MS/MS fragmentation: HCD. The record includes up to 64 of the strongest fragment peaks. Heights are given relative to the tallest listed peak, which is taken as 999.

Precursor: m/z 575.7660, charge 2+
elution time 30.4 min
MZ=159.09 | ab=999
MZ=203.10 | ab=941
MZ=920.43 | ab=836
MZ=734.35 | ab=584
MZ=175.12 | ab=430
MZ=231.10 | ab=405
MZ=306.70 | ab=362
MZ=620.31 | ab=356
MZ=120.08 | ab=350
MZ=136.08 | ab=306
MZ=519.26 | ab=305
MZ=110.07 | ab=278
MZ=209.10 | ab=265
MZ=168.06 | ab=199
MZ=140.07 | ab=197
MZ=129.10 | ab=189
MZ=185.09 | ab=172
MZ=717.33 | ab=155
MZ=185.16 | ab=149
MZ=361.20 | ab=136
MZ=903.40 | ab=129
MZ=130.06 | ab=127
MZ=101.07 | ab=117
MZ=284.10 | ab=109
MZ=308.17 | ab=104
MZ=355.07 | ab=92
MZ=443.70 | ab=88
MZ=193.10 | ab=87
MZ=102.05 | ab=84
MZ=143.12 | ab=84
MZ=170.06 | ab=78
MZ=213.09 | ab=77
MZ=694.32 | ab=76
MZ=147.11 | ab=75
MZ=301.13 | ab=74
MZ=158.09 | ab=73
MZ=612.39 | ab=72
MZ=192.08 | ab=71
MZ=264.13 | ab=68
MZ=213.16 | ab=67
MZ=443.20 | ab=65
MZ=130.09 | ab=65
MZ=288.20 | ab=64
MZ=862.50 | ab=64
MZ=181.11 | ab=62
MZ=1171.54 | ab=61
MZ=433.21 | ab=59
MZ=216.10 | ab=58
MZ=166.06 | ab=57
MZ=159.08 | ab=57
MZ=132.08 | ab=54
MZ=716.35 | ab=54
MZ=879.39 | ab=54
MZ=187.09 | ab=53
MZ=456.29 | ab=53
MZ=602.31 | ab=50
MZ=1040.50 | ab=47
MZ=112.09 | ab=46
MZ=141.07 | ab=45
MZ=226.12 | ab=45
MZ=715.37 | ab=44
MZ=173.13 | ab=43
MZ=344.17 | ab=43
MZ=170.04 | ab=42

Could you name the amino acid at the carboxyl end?
Arginine, written R.

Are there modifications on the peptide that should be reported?
None.

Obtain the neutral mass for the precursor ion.
A neutral mass of 1149.517 Da follows from (m/z − 1.00728) × 2.

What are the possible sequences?
1. TEWNTGTWR, 99%

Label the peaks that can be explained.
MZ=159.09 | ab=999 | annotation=imm W
MZ=203.10 | ab=941 | annotation=a2+
MZ=920.43 | ab=836 | annotation=y7+
MZ=734.35 | ab=584 | annotation=y6+
MZ=175.12 | ab=430 | annotation=y1+
MZ=231.10 | ab=405 | annotation=b2+
MZ=306.70 | ab=362 | annotation=?
MZ=620.31 | ab=356 | annotation=y5+
MZ=120.08 | ab=350 | annotation=?
MZ=136.08 | ab=306 | annotation=?
MZ=519.26 | ab=305 | annotation=y4+
MZ=110.07 | ab=278 | annotation=?
MZ=209.10 | ab=265 | annotation=?
MZ=168.06 | ab=199 | annotation=?
MZ=140.07 | ab=197 | annotation=?
MZ=129.10 | ab=189 | annotation=?
MZ=185.09 | ab=172 | annotation=?
MZ=717.33 | ab=155 | annotation=y6-NH3+
MZ=185.16 | ab=149 | annotation=?
MZ=361.20 | ab=136 | annotation=y2+
MZ=903.40 | ab=129 | annotation=y7-NH3+
MZ=130.06 | ab=127 | annotation=?
MZ=101.07 | ab=117 | annotation=?
MZ=284.10 | ab=109 | annotation=?
MZ=308.17 | ab=104 | annotation=?
MZ=355.07 | ab=92 | annotation=?
MZ=443.70 | ab=88 | annotation=?
MZ=193.10 | ab=87 | annotation=?
MZ=102.05 | ab=84 | annotation=imm E
MZ=143.12 | ab=84 | annotation=?
MZ=170.06 | ab=78 | annotation=?
MZ=213.09 | ab=77 | annotation=b2-H2O+
MZ=694.32 | ab=76 | annotation=?
MZ=147.11 | ab=75 | annotation=?
MZ=301.13 | ab=74 | annotation=internal WN
MZ=158.09 | ab=73 | annotation=y1-NH3+
MZ=612.39 | ab=72 | annotation=?
MZ=192.08 | ab=71 | annotation=?
MZ=264.13 | ab=68 | annotation=?
MZ=213.16 | ab=67 | annotation=?
MZ=443.20 | ab=65 | annotation=?
MZ=130.09 | ab=65 | annotation=?
MZ=288.20 | ab=64 | annotation=?
MZ=862.50 | ab=64 | annotation=?
MZ=181.11 | ab=62 | annotation=?
MZ=1171.54 | ab=61 | annotation=?
MZ=433.21 | ab=59 | annotation=?
MZ=216.10 | ab=58 | annotation=internal NT
MZ=166.06 | ab=57 | annotation=?
MZ=159.08 | ab=57 | annotation=internal TG
MZ=132.08 | ab=54 | annotation=?
MZ=716.35 | ab=54 | annotation=y6-H2O+
MZ=879.39 | ab=54 | annotation=?
MZ=187.09 | ab=53 | annotation=?
MZ=456.29 | ab=53 | annotation=?
MZ=602.31 | ab=50 | annotation=y5-H2O+
MZ=1040.50 | ab=47 | annotation=?
MZ=112.09 | ab=46 | annotation=imm R-NH3
MZ=141.07 | ab=45 | annotation=internal TG-H2O
MZ=226.12 | ab=45 | annotation=?
MZ=715.37 | ab=44 | annotation=?
MZ=173.13 | ab=43 | annotation=?
MZ=344.17 | ab=43 | annotation=y2-NH3+
MZ=170.04 | ab=42 | annotation=?

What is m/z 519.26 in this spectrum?
The peak at m/z 519.26 is the ion y4+, which here means the last 4 residues (GTWR), charge 1+.

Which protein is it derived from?
Secretory carrier-associated membrane protein 4 (SCAMP4, Q969E2), residues 188 to 196.